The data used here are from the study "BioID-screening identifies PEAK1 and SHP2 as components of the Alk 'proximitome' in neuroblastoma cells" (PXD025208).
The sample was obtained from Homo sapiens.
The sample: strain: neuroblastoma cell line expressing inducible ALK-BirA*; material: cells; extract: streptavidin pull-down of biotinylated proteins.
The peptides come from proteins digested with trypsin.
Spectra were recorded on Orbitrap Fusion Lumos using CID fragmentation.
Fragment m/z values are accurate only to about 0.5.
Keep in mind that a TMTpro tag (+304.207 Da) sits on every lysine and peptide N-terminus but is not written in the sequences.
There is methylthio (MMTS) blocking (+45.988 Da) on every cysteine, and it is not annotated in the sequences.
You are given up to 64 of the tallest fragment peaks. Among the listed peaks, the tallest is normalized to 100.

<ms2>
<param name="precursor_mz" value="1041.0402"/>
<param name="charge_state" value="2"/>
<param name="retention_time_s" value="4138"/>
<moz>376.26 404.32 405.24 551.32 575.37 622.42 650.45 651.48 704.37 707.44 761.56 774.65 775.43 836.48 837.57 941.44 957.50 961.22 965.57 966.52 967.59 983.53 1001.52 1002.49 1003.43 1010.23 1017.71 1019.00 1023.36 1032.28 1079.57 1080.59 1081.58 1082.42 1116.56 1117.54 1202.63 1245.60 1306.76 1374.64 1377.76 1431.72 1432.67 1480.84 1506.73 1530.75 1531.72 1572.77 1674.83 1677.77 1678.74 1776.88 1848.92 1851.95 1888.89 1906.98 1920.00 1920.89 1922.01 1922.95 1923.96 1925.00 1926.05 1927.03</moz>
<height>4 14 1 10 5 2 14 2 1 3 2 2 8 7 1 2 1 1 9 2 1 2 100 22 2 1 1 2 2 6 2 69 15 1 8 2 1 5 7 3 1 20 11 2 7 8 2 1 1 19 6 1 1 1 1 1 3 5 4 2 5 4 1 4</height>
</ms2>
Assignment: VFVGEEDPEAESVTLR (0.99)
Molecular formula: C85[13C]7H146N20[15N]2O32
Theoretical neutral mass: 2080.0649 Da
Mass error: +0.5 ppm
Intensity explained: 87%
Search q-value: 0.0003
Source protein: Fermitin family homolog 3 (FERMT3, Q86UX7)
Protein's organism: Homo sapiens
Neutral mass: 2080.066 Da
Marked peaks:
m/z 575.37: y5
m/z 704.37: y6
m/z 775.43: y7
m/z 1001.52: y9
m/z 1116.56: y10
m/z 1245.60: y11
m/z 1374.64: y12
m/z 1431.72: y13
m/z 1530.75: y14
m/z 1677.77: y15
m/z 404.32: b1
m/z 551.32: b2
m/z 650.45: b3
m/z 707.44: b4
m/z 836.48: b5
m/z 965.57: b6
m/z 1080.59: b7
m/z 1306.76: b9
m/z 1506.73: b11
m/z 1906.98: b15
m/z 983.53: y9-H2O
m/z 1674.83: b13-H2O
m/z 376.26: a1
m/z 622.42: a3
m/z 1032.28: precursor-H2O 2+
m/z 405.24: b1 isotope
m/z 651.48: b3 isotope
m/z 837.57: b5 isotope
m/z 966.52: b6 isotope
m/z 1002.49: y9 isotope
m/z 1081.58: b7 isotope
m/z 1117.54: y10 isotope
m/z 1432.67: y13 isotope
m/z 1531.72: y14 isotope
m/z 1678.74: y15 isotope